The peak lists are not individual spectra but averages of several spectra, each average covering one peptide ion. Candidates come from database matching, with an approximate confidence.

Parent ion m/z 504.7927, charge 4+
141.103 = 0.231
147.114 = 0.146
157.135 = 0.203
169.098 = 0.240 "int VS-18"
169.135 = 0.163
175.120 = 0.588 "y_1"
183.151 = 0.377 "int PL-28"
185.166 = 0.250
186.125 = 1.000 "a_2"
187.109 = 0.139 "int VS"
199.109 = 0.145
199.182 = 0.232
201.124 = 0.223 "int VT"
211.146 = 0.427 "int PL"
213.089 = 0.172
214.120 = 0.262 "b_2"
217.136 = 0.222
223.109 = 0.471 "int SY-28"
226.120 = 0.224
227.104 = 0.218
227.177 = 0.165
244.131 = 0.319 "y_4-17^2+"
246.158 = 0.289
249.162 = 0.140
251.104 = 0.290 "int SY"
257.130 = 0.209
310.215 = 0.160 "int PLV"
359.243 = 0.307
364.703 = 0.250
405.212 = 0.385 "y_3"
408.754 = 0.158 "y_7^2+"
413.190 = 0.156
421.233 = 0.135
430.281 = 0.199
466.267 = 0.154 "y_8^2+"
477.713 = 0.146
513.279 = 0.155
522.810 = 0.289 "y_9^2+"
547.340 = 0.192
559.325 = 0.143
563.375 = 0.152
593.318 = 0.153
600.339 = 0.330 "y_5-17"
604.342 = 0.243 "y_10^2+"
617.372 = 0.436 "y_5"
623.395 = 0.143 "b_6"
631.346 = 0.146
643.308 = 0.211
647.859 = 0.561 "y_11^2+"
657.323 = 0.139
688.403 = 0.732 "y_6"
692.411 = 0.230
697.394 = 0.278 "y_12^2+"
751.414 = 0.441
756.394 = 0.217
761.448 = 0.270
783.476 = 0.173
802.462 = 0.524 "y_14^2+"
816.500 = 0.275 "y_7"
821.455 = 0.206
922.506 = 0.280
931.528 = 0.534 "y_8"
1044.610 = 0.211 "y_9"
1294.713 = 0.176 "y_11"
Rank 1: NVAKPLVSYIDKALVTER
ID confidence: almost certain, 99%
Molecular formula: C91H154N24O27 | Share of listed intensity explained: 58%

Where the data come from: This one is from Escherichia coli. The experiment used HCD for fragmentation.